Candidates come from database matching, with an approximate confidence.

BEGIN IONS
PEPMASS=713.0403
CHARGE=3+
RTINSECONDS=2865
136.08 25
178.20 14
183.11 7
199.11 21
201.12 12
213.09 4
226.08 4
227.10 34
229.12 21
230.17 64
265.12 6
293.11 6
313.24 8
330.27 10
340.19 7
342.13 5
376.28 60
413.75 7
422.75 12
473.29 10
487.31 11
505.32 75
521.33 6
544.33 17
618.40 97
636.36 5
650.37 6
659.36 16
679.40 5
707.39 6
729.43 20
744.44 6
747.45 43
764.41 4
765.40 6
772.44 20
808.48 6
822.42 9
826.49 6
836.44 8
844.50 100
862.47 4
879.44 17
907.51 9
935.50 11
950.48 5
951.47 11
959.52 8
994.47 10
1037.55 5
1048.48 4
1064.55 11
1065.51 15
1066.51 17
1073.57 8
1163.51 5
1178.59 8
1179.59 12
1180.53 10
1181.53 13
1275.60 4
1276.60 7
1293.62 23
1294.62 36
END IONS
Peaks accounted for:
376.28 → y1
505.32 → y2
618.40 → y3
747.45 → y4
844.50 → y5
422.75 → y5 2+
959.52 → y6
1073.57 → y7
229.12 → b2
772.44 → b5
935.50 → b6
1064.55 → b7
1178.59 → b8
1293.62 → b9
487.31 → y2-H2O
729.43 → y4-H2O
826.49 → y5-H2O
413.75 → y5-H2O 2+
1275.60 → b9-H2O
1276.60 → b9-NH3
201.12 → a2
744.44 → a5
907.51 → a6
199.11 → internal PE-CO
213.09 → internal DP
227.10 → internal PE
265.12 → internal YE-CO
293.11 → internal YE
340.19 → internal PEL
342.13 → internal DPE
473.29 → internal DK[TMT6plex]
521.33 → internal K[TMT6plex]Y
544.33 → internal ADK[TMT6plex]
636.36 → internal DK[TMT6plex]Y
650.37 → internal K[TMT6plex]YE
659.36 → internal DADK[TMT6plex]
707.39 → internal ADK[TMT6plex]Y
764.41 → internal K[TMT6plex]YEN
765.40 → internal DK[TMT6plex]YE
136.08 → imm(Y)
230.17 → whole tag
1294.62 → b9 13C
Possible peptides: {"LDADK[TMT6plex]YENDPELEK[TMT6plex]": "near certain"}
Modifications: a TMT 6/10/11-plex tag on K5 and a TMT 6/10/11-plex tag on K14
Elemental formula: C88[13C]8H151N19[15N]2O33
Monoisotopic mass: 2136.0992 Da
Error: -0.1 ppm
Share of listed intensity explained: 81%
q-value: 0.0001
Species: Mus musculus
Neutral mass: 2136.099 Da
Stretches of unproven order: L1-D2, A3-K5

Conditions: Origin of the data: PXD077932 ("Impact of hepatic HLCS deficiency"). Sample organism: Mus musculus. Experimental condition: run type: fraction series; material: liver; genotype: Hlcs floxed; time: 24 h fasted; tmt mix: eGFP-injected control and iCre-injected Hlcs liver knockout; fraction: 9. Digestion protease: trypsin. Acquisition: HCD on Orbitrap Fusion Lumos.